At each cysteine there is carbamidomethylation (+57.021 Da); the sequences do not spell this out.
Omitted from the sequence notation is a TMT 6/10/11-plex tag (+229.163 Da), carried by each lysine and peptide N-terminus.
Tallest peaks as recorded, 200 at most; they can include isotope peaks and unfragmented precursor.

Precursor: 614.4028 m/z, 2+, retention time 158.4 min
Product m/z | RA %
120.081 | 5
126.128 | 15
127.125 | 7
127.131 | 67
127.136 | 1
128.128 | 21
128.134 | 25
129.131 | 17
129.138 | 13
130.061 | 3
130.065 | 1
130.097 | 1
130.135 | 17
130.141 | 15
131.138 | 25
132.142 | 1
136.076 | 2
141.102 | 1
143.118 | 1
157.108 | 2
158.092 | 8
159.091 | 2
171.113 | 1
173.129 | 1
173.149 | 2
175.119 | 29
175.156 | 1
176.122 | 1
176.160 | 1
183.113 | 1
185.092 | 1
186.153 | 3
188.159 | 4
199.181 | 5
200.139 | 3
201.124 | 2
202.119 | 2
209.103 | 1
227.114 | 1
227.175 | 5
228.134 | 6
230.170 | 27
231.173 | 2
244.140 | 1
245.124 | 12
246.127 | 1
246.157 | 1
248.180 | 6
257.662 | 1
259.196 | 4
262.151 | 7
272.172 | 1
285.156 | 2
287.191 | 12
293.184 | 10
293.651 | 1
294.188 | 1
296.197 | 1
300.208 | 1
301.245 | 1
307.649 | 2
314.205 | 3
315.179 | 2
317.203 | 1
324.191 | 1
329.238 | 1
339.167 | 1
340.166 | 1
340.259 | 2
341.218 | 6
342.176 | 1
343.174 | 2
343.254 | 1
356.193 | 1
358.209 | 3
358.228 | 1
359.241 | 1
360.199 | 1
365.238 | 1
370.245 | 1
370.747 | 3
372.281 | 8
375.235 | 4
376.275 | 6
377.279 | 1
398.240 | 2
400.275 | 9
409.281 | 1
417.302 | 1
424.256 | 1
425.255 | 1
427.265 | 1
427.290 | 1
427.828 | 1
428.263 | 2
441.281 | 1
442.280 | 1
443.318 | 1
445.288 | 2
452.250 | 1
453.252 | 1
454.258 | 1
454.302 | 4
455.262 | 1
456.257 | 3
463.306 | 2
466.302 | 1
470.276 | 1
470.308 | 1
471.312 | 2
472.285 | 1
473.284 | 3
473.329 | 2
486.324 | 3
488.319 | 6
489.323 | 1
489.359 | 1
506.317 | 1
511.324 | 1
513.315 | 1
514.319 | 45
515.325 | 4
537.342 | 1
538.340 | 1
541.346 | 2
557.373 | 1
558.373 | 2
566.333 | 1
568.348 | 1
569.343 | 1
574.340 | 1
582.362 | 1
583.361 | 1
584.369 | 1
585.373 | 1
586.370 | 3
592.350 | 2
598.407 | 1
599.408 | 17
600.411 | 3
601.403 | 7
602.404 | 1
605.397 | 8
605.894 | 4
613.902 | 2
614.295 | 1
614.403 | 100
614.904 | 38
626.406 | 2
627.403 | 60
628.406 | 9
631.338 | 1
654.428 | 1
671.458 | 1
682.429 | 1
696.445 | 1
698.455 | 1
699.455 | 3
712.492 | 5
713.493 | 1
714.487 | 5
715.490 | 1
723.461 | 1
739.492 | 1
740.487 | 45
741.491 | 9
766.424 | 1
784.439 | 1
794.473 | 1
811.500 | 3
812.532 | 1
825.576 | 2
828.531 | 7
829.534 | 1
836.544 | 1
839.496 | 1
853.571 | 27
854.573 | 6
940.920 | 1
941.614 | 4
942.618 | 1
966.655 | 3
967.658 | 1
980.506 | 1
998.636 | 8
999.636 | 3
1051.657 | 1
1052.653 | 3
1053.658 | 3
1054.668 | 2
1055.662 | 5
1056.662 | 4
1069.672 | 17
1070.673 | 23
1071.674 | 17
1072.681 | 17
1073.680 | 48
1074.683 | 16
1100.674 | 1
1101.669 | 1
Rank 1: GLNIILISR
Posterior probability: 0.99
Mods: only the fixed ones; Elemental formula: C53[13C]4H103N14[15N]O14; Matched intensity: 72%; Bond coverage: 8 of 8; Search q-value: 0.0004; Taxon: Homo sapiens; Precursor neutral mass: 1226.791 Da; Order not fixed by the main ion series: none
Peak identities: y(1) 175.12, y(2) 262.15, y(3) 375.24, y(4) 488.32, y(5) 601.40, y(6) 714.49, y(7) 828.53, y(8) 941.61, y(8)^2 471.31, b(1) 287.19, b(2) 400.28, b(3) 514.32, b(4) 627.40, b(5) 740.49, b(6) 853.57, b(7) 966.66, y(1)-18 157.11, y(1)-17 158.09, y(2)-18 244.14, y(2)-17 245.12, y(3)-17 358.21, y(4)-18 470.31, y(7)-17 811.50, b(5)-17 723.46, b(6)-17 836.54, a(1) 259.20, a(2) 372.28, a(3) 486.32, a(4) 599.41, a(5) 712.49, a(6) 825.58, precursor-18^2 605.40, precursor^2 614.40, internal IS-28 173.13, internal IS-18 183.11, internal II-28 199.18, internal LN-28 200.14, internal IS 201.12, internal II 227.18, internal LN 228.13, internal LIS-18 296.20, internal LIS 314.21, internal IIL 340.26, internal LNI 341.22, internal ILIS 427.29, internal LNII 454.30, tag ion 230.17, reporter 126.13, reporter 127.13, reporter 127.13, reporter 127.14, reporter 128.13, reporter 128.13, reporter 129.13, reporter 129.14, reporter 130.14, reporter 130.14, reporter 131.14, reporter+i 132.14, y(1)+i 176.12, tag ion+i 231.17, y(2)-17+i 246.13, y(4)+i 489.32, b(3)+i 515.33, a(4)+i 600.41, y(5)+i 602.40, precursor-18^2+i 605.89, precursor^2+i 614.90, b(4)+i 628.41, a(5)+i 713.49, y(6)+i 715.49, b(5)+i 741.49, y(7)+i 829.53, b(6)+i 854.57, y(8)+i 942.62, b(7)+i 967.66

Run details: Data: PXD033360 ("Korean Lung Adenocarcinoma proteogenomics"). The material is from Homo sapiens. Experimental condition: material: lung tissue; clinical group: never-smoker lung adenocarcinoma without EGFR or ALK alteration; extract: tryptic peptides, high-pH reversed-phase fraction, global proteome; fraction: 2. Proteolysis was carried out with trypsin. Acquisition details: instrument Q Exactive, fragmentation HCD.